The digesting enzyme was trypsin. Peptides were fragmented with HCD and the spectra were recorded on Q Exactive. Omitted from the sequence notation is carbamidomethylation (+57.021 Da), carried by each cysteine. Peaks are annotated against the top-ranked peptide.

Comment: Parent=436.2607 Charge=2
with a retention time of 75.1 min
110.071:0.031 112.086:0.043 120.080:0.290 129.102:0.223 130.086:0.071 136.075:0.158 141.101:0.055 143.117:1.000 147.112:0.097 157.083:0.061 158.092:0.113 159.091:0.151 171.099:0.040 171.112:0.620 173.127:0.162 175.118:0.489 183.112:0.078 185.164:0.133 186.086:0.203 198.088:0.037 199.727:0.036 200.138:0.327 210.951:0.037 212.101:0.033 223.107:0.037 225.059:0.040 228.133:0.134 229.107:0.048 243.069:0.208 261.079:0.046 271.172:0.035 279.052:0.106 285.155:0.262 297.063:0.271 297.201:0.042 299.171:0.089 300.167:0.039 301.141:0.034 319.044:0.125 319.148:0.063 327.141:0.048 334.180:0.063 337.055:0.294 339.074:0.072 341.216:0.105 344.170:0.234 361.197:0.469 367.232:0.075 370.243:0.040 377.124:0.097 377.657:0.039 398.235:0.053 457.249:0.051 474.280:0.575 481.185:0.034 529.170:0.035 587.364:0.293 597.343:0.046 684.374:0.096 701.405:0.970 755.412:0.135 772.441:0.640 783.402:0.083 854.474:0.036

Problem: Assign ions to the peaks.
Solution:
143.12,a2
701.41,y5
772.44,y6
171.11,b2
474.28,y3
175.12,y1
361.20,y2
200.14,internal-NI-CO
587.36,y4
285.16,b3
344.17,y2-NH3
186.09,internal-AN
159.09,immonium W
755.41,y6-NH3
228.13,internal-NI
158.09,y1-NH3
341.22,internal-NII
684.37,y5-NH3
299.17,internal-ANI
398.24,b4
457.25,y3-NH3
112.09,immonium R-NH3
370.24,a4
300.17,internal-IW

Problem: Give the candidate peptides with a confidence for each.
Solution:
  VANIIWR	99%

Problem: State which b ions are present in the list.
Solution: b2, b3 and b4.